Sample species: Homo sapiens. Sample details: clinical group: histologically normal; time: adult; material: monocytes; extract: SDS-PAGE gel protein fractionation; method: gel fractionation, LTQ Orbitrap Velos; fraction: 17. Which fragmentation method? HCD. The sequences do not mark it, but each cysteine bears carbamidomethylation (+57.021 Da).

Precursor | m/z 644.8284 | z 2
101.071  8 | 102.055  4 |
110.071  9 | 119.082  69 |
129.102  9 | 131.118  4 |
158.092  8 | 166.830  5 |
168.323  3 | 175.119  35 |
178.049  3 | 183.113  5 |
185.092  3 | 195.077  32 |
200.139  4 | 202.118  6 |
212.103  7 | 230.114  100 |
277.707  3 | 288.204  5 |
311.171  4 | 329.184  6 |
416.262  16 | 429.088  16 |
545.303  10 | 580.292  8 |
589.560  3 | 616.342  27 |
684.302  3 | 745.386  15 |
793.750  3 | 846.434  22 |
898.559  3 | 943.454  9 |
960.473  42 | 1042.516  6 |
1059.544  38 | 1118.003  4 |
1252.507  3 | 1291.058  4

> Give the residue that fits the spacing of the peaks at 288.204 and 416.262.
The separation is 128.058, consistent with glutamine (Q) at residue mass 128.059.

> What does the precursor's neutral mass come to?
1287.642 Da, calculated as (m/z − 1.00728) × 2.

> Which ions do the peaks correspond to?
mz,ion
175.119,y1 +R
288.204,y2 +L
416.262,y3 +Q
545.303,y4 +E
616.342,y5 +A
745.386,y6 +Q[+0.9840]
846.434,y7 +T
960.473,y8 +N
1059.544,y9 +V
230.114,b2 +TQ
329.184,b3 +V
158.092,y1-NH3
943.454,y8-NH3
1042.516,y9-NH3
212.103,b2-H2O
311.171,b3-H2O
202.118,a2
101.071,immonium Q
102.055,immonium E

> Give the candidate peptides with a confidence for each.
* TQVNTQ[+0.9840]AEQLR (prob. 99%)

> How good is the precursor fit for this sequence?
With a calculated m/z of 644.8282, the error comes to +0.3 ppm.

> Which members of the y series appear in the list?
y1, y2, y3, y4, y5, y6, y7, y8 and y9.